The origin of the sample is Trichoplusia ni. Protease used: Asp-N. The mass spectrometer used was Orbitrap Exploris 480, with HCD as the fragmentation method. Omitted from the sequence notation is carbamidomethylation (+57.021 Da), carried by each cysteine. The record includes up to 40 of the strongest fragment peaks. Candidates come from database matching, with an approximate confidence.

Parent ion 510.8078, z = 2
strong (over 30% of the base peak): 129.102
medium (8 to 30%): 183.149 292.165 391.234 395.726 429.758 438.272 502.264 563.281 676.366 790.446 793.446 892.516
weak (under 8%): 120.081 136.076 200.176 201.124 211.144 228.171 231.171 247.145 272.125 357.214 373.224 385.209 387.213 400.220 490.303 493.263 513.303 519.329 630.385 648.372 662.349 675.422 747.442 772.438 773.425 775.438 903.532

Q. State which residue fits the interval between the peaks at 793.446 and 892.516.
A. The spacing comes out at 99.070. That corresponds to valine (V), residue mass 99.068.

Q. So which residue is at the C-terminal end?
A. Valine (V).

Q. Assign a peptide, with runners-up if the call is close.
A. KVYKVGDIV
Assignment confidence: near certain, 99%

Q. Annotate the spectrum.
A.
793.446: y7+
790.446: b7+
395.726: b7++
391.234: b3+
892.516: y8+
387.213: b7-NH3++
136.076: immonium Y
903.532: b8+
490.303: VYKV internal
775.438: y7-H2O+
630.385: y6+
773.425: b7-NH3+
211.144: b2-NH3+
385.209: y4-H2O+
231.171: y2+
400.220: KVGD internal
228.171: b2+
272.125: VGD internal
519.329: b4+
200.176: a2+
373.224: b3-H2O+
772.438: b7-H2O+
675.422: b6+

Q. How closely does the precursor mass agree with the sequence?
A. The theoretical m/z is 510.8080, which gives an error of -0.5 ppm.